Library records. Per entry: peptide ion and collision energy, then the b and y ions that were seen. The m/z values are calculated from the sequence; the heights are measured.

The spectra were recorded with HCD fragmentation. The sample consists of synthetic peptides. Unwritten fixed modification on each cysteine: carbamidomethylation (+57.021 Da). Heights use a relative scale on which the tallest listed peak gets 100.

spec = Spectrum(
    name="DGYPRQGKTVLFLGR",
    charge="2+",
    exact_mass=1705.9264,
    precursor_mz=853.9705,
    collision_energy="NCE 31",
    mz=np.array([175.12, 232.14, 589.27, 686.41, 796.46, 805.49, 990.61, 1118.67, 1215.65, 1532.82]),
    intensity=np.array([4, 1, 2, 5, 100, 2, 2, 3, 1, 1]),
    annotation=["y1", "y2", "b5", "y12(2+)", "y14(2+)", "y7", "y9", "y10", "b11", "b14"]
)

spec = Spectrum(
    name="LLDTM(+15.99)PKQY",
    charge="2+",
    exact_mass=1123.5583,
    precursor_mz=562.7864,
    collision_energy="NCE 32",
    mz=np.array([182.08, 227.18, 310.14, 342.20, 392.19, 438.23, 443.25, 535.29, 590.29, 682.32, 687.34, 783.37, 898.40, 943.49, 1011.48]),
    intensity=np.array([29, 35, 19, 13, 4, 10, 4, 100, 6, 13, 16, 23, 90, 4, 27]),
    annotation=["y1", "b2", "y2", "b3", "y6(2+)", "y3", "b4", "y4", "b5", "y5", "b6", "y6", "y7", "b8", "y8"]
)

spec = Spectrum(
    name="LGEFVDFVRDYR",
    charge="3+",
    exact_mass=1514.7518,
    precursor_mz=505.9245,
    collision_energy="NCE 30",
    mz=np.array([171.11, 175.12, 300.16, 338.18, 428.23, 485.74, 535.27, 608.81, 609.31, 673.33, 701.84]),
    intensity=np.array([13, 3, 5, 67, 14, 9, 12, 31, 17, 27, 100]),
    annotation=["b2", "y1", "b3", "y2", "y6(2+)", "y7(2+)", "y8(2+)", "y9(2+)", "y4", "y10(2+)", "y11(2+)"]
)

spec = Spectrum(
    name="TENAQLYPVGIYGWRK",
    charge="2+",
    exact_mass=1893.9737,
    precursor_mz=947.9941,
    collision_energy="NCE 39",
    mz=np.array([147.11, 231.10, 303.21, 345.14, 416.18, 489.29, 544.24, 546.31, 657.32, 709.38, 879.48, 978.55, 1075.60, 1238.67, 1351.75, 1479.81, 1550.85]),
    intensity=np.array([6, 52, 6, 34, 32, 4, 5, 10, 5, 12, 15, 4, 100, 39, 25, 6, 3]),
    annotation=["y1", "b2", "y2", "b3", "b4", "y3", "b5", "y4", "b6", "y5", "y7", "y8", "y9", "y10", "y11", "y12", "y13"]
)

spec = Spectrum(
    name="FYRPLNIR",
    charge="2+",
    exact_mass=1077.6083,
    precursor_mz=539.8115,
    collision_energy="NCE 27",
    mz=np.array([175.12, 288.20, 306.70, 311.14, 384.75, 396.21, 402.25, 452.76, 466.28, 467.24, 515.33, 612.38, 677.38, 791.42, 904.50]),
    intensity=np.array([57, 5, 3, 16, 8, 7, 4, 2, 7, 44, 2, 100, 7, 29, 30]),
    annotation=["y1", "y2", "y5(2+)", "b2", "y6(2+)", "b6(2+)", "y3", "b7(2+)", "y7(2+)", "b3", "y4", "y5", "b5", "b6", "b7"]
)

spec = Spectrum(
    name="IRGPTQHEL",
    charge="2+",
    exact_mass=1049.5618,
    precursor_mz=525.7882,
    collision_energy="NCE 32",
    mz=np.array([132.10, 261.14, 270.19, 327.19, 395.72, 398.20, 460.24, 469.25, 525.31, 653.37, 781.38, 790.43, 919.47, 937.48]),
    intensity=np.array([3, 3, 5, 1, 61, 18, 72, 28, 10, 100, 7, 28, 2, 2]),
    annotation=["y1", "y2", "b2", "b6(2+)", "b7(2+)", "y3", "b8(2+)", "y8(2+)", "b5", "b6", "y7", "b7", "b8", "y8"]
)

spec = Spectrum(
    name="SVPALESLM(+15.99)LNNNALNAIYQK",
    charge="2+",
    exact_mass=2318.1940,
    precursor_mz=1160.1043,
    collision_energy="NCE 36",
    mz=np.array([147.11, 187.11, 275.17, 284.16, 355.20, 438.23, 551.32, 597.32, 622.36, 736.40, 849.48, 920.52, 926.47, 944.48, 1034.56, 1148.61, 1262.65, 1375.73, 1522.77]),
    intensity=np.array([23, 10, 31, 14, 10, 100, 35, 4, 30, 34, 18, 16, 5, 4, 14, 9, 14, 9, 5]),
    annotation=["y1", "b2", "y2", "b3", "b4", "y3", "y4", "b6", "y5", "y6", "y7", "y8", "y16(2+)", "b9", "y9", "y10", "y11", "y12", "y13"]
)

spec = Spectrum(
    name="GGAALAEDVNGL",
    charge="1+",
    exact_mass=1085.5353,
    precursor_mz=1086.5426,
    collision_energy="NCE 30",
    mz=np.array([186.09, 257.12, 303.17, 370.21, 441.25, 570.29, 685.32, 784.38]),
    intensity=np.array([12, 100, 35, 98, 67, 45, 57, 34]),
    annotation=["b3", "b4", "y3", "b5", "b6", "b7", "b8", "b9"]
)

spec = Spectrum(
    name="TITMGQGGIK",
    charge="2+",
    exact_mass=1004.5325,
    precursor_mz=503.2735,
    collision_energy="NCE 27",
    mz=np.array([147.11, 215.14, 260.20, 316.19, 374.24, 396.21, 502.30, 559.32, 690.36, 791.41]),
    intensity=np.array([5, 27, 1, 7, 3, 4, 1, 21, 15, 100]),
    annotation=["y1", "b2", "y2", "b3", "y4", "y8(2+)", "y5", "y6", "y7", "y8"]
)